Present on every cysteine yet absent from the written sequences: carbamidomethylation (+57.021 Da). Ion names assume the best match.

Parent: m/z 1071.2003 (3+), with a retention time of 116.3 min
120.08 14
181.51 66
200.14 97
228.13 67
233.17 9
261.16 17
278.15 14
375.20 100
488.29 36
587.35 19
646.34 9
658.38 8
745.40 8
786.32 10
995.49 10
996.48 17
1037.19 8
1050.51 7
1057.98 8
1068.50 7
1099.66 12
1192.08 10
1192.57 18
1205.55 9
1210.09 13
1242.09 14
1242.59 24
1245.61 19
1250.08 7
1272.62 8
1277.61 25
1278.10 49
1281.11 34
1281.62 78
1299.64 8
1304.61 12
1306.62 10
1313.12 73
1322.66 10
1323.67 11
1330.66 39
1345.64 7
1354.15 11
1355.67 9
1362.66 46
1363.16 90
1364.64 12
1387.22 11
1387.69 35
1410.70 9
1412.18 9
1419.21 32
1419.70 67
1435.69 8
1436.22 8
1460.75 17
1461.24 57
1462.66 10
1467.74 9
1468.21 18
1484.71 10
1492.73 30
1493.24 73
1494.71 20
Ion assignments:
278.15 y2
646.34 y5
745.40 y6
1205.55 y9
1306.62 y10
1242.09 y20 2+
1277.61 y21 2+
1313.12 y22 2+
1362.66 y23 2+
1419.21 y24 2+
1492.73 y25 2+
995.49 y25 3+
228.13 b2
375.20 b3
488.29 b4
587.35 b5
1099.66 b10
1467.74 b25 2+
1210.09 y20-CH4SO 2+
1281.11 y22-CH4SO 2+
1304.61 y22-NH3 2+
1330.66 y23-CH4SO 2+
1354.15 y23-NH3 2+
1410.70 y24-NH3 2+
200.14 a2
233.17 internal IF-CO
261.16 internal IF
120.08 imm(F)
1242.59 y20 2+ M+1
1278.10 y21 2+ M+1
1281.62 y22-CH4SO 2+ M+1
1363.16 y23 2+ M+1
1419.70 y24 2+ M+1
1493.24 y25 2+ M+1
Shortlist: {"NIFLVAATLRPETM[Oxidation]FGQTNCWVRPDMK": 0.90}
Modifications: oxidation on M14
Chemical formula: C142H223N39O40S3
Monoisotopic mass: 3210.5777 Da
Mass error: +0.4 ppm
Bonds covered: 12 of 26
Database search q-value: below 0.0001
Organism: Homo sapiens
Precursor neutral mass: 3210.579 Da
Residues the ladder does not order: N1-I2, T8-R10, P11-Q17, N19-W21, R23-D25, M26-K27

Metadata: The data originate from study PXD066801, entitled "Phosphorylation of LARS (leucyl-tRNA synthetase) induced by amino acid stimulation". Sample species: Homo sapiens. The proteins underwent trypsin digestion. The measurements were made on Orbitrap Eclipse.